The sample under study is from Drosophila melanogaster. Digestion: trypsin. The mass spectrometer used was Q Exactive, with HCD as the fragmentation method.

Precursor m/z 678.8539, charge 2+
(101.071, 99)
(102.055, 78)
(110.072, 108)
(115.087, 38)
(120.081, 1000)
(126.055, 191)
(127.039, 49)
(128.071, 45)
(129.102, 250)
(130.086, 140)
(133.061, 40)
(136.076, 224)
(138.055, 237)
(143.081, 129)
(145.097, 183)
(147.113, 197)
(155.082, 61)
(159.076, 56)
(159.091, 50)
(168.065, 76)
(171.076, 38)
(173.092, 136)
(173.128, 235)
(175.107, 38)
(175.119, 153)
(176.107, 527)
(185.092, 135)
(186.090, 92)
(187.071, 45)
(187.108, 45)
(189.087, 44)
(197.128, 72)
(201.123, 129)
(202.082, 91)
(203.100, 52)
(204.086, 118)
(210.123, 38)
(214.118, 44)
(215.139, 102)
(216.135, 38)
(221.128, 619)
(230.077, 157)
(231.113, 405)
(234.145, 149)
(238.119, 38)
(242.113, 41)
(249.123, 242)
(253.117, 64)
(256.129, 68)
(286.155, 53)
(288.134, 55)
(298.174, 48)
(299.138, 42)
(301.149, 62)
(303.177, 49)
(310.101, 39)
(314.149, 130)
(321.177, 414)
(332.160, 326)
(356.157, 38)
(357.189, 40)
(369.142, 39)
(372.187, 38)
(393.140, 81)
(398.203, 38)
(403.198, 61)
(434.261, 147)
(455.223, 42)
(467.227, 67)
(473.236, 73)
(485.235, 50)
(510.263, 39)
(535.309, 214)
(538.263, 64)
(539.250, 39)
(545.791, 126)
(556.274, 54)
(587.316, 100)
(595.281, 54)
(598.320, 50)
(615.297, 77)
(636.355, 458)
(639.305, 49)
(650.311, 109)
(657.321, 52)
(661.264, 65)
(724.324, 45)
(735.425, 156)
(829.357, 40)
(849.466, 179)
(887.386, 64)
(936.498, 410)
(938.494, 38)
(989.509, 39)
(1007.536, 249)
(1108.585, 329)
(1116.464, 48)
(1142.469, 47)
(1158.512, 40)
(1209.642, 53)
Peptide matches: {"FTTASNVTTISSK": "99%"}
Modifications: none
Formula: C58H97N15O22
Monoisotopic mass: 1355.6933 Da
Explained intensity: 61%
Bond coverage: 11 of 12
Protein: AT01712p (Dmel\CG11125, Q6NMT8)
Protein's organism: Drosophila melanogaster
Residues whose order the peaks leave open: F1-T2
Labelled peaks: y1 = 147.113, y2 = 234.145, y3 = 321.177, y4 = 434.261, y5 = 535.309, y6 = 636.355, y7 = 735.425, y8 = 849.466, y9 = 936.498, y10 = 1007.536, y11 = 1108.585, b2 = 249.123, y1-H2O = 129.102, y1-NH3 = 130.086, y2-H2O = 216.135, y11-H2O 2+ = 545.791, b2-H2O = 231.113, b3-H2O = 332.160, b4-H2O = 403.198, a2 = 221.128, TA-CO internal = 145.097, TA-H2O internal = 155.082, AS internal = 159.076, TA internal = 173.092, VT-CO internal = 173.128, TT-CO internal = 175.107, TT-H2O internal = 185.092, TI-H2O internal = 197.128, VT internal = 201.123, SN internal = 202.082, TT internal = 203.100, NV internal = 214.118, TI internal = 215.139, SNV internal = 301.149, ASNV internal = 372.187, imm F = 120.081